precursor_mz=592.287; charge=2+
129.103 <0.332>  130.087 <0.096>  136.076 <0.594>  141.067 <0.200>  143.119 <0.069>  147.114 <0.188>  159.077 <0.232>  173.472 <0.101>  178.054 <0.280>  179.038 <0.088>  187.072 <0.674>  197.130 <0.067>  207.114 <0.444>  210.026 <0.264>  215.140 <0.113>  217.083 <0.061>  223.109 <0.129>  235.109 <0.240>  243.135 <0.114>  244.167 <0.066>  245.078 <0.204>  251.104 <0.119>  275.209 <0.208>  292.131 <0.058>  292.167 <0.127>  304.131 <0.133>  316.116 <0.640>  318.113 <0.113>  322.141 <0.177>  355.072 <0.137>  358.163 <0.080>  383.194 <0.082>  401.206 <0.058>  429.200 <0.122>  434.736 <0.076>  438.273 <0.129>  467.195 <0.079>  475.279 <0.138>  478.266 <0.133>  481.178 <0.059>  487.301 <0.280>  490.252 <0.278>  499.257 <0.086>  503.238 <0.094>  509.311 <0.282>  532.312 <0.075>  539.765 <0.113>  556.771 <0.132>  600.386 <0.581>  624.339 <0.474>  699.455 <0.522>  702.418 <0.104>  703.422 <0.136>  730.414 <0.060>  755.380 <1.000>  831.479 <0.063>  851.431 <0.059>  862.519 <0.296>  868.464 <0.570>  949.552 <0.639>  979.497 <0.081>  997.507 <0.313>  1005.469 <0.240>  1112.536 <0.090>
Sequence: ADELMDAYKK (0.99)
Mods: none | Molecular formula: C51H82N12O18S | Share of listed intensity explained: 60% | Cleavages seen: 9 of 9 | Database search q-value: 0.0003 | Precursor neutral mass: 1182.559 Da | Peptide ends: one end was not made by the enzyme
Ion assignments: 147.114 y1, 275.209 y2, 438.273 y3, 509.311 y4, 624.339 y5, 755.380 y6, 868.464 y7, 434.736 y7^2+, 997.507 y8, 499.257 y8^2+, 1112.536 y9, 556.771 y9^2+, 187.072 b2, 316.116 b3, 429.200 b4, 129.103 y1-H2O, 130.087 y1-NH3, 851.431 y7-NH3, 979.497 y8-H2O, 490.252 y8-H2O^2+, 159.077 a2, 401.206 a4, 207.114 AY-CO internal, 215.140 EL-CO internal, 217.083 DE-CO internal, 235.109 AY internal, 243.135 EL internal, 245.078 DE internal, 292.167 YK internal, 318.113 MDA internal, 358.163 DEL internal, 481.178 MDAY internal, 136.076 imm(Y)

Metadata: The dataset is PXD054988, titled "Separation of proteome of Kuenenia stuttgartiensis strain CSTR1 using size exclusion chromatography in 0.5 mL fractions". Taxon: Candidatus Kuenenia stuttgartensis. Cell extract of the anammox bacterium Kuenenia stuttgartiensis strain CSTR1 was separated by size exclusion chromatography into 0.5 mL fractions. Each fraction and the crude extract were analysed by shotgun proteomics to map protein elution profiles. Recorded for this sample: run type: fraction series; strain: CSTR1; material: cell extract; extract: size exclusion fraction F3 (0.5 mL); fraction: F3. Digestion of the proteins employed trypsin. Acquired on Orbitrap Fusion with HCD.